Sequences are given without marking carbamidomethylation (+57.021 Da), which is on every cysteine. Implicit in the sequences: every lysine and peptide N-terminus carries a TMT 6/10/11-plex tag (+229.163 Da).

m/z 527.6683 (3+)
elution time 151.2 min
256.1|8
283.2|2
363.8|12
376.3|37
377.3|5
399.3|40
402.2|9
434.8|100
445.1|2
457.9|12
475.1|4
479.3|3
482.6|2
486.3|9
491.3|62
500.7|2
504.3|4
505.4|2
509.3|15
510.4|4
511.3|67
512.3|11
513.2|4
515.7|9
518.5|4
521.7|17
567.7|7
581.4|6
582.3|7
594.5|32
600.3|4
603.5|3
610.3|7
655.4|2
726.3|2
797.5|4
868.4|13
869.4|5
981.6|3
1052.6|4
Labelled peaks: 376.3 (y1+), 600.3 (y3+), 655.4 (b5+), 726.3 (b6+), 363.8 (b6++), 797.5 (b7+), 399.3 (b7++), 868.4 (b8+), 434.8 (b8++), 981.6 (b9+), 491.3 (b9++), 1052.6 (b10+), 603.5 (b11++), 511.3 (y2-H2O+), 582.3 (y3-H2O+), 594.5 (b11-H2O++), 521.7 (precursor-H2O+++), 377.3 (y1+ isotope), 512.3 (y2-H2O+ isotope), 869.4 (b8+ isotope)
Shortlist:
1) VVAGVAAALAH[+15.9949]K - 0.90
PTMs: oxidation on H11; Chemical formula: C66[13C]8H127N17[15N]2O18; Calculated mass: 1579.9816 Da; Matched intensity: 79%; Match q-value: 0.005; Measured neutral mass: 1579.983 Da; Residues the ladder does not order: V1-V5

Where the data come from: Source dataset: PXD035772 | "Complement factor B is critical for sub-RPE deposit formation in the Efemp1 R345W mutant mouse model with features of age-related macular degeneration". The sample material stems from Mus musculus. Protease used: trypsin. These are CID spectra acquired on Orbitrap Fusion Lumos. MS2 resolution: low (0.5 m/z tolerance).